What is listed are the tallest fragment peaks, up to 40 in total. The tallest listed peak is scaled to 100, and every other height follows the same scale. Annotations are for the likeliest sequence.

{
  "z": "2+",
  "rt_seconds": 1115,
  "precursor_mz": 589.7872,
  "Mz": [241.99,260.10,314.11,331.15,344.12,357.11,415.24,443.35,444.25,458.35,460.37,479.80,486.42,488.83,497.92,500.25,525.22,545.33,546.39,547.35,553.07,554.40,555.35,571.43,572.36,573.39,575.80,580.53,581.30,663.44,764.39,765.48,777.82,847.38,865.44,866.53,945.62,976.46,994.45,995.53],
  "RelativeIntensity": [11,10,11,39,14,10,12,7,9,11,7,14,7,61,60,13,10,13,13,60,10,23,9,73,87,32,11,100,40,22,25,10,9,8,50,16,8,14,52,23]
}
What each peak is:
- 314.11: b3
- 415.24: b4
- 497.92: y8^2+
- 500.25: y4
- 545.33: y9-18^2+
- 554.40: y9^2+
- 580.53: p-18^2+
- 663.44: y5
- 764.39: y6
- 765.48: y6 iso1
- 847.38: y7-18
- 865.44: y7
- 866.53: y7 iso1
- 945.62: b8
- 976.46: y8-18
- 994.45: y8
- 995.53: y8 iso1
Putative peptide: AIETTYEHSK
Est. probability: 99%
Modifications: none
Chemical formula: C51H79N13O19
Explained intensity: 45%
Bonds covered: 7 of 9
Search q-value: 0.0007
From protein: ABC-type glycerol-3-phosphate transport system, substrate-binding protein (SAMN02745229_03482, A0A1M6DAI9)
Residues: 409-418
Species: Butyrivibrio fibrisolvens
Order not shown by the fragments: E7-H8, S9-K10

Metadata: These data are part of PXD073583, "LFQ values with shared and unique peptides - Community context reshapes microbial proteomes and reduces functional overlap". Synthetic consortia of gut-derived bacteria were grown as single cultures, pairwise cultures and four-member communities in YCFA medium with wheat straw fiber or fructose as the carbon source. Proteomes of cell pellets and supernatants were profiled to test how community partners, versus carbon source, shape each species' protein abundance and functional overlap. The sample: medium: YCFA medium. Proteolytic enzyme: trypsin. Method used for fragmentation: CID. Fragment m/z values are accurate only to about 0.5.